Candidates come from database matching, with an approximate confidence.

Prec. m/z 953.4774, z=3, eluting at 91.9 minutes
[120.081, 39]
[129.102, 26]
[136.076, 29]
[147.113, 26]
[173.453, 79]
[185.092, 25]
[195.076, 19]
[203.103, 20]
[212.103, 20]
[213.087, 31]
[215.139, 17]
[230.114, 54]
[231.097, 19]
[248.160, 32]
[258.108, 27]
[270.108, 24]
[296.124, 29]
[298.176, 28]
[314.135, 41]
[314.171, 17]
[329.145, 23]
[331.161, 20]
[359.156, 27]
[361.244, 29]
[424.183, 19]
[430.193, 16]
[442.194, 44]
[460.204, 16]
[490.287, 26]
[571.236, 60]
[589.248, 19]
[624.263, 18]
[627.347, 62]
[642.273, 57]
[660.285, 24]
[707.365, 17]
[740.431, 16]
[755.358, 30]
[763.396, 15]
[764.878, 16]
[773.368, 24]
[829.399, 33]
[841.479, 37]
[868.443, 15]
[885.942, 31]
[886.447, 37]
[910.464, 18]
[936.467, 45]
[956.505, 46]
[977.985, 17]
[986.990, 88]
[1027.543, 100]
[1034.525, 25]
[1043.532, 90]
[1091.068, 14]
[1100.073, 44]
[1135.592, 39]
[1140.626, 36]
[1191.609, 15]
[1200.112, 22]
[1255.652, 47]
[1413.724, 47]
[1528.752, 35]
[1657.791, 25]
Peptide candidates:
1) ETTQEALLTTLEN(+0.98)GTDIADTIHEITK (confidence 99%)
Bonds covered: 23 of 25
Protein's organism: Sulfurospirillum multivorans
Neutral mass: 2857.410 Da
Order taken from the database: T3-Q4, G14-T15
Explained peaks: 129.10 y1-18, 147.11 y1, 203.10 a2, 212.10 internal TQ-18, 213.09 b2-18, 215.14 internal LT, 230.11 internal TQ, 231.10 b2, 248.16 y2, 258.11 internal QE, 314.14 b3-18, 314.17 internal EAL, 329.15 internal QEA, 331.16 internal TTQ, 359.16 internal TQE, 361.24 y3, 430.19 internal TQEA, 442.19 b4-18, 460.20 b4, 490.29 y4, 571.24 b5-18, 589.25 b5, 627.35 y5, 642.27 b6-18, 660.29 b6, 707.37 y13^2, 740.43 y6, 755.36 b7-18, 764.88 y14^2, 773.37 b7, 829.40 y15^2, 841.48 y7, 868.44 b8-18, 885.94 y16^2, 886.45 b8, 910.46 y25^3, 936.47 y17^2, 956.51 y8, 977.99 y18-18^2, 986.99 y18^2, 1027.54 y9, 1034.53 y19-18^2, 1043.53 y19^2, 1091.07 y20-18^2, 1100.07 y20^2, 1135.59 y21^2, 1140.63 y10, 1191.61 y22-17^2, 1200.11 y22^2, 1255.65 y11, 1413.72 y13, 1528.75 y14, 1657.79 y15

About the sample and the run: Species in the dataset: Sulfurospirillum multivorans and Sulfurospirillum cavolei NBRC 109482. Sample details: material: cells; extract: crude extract, short SDS gel cleanup. Proteolytic enzyme: trypsin. The mass spectrometer used was Orbitrap Fusion, with HCD as the fragmentation method.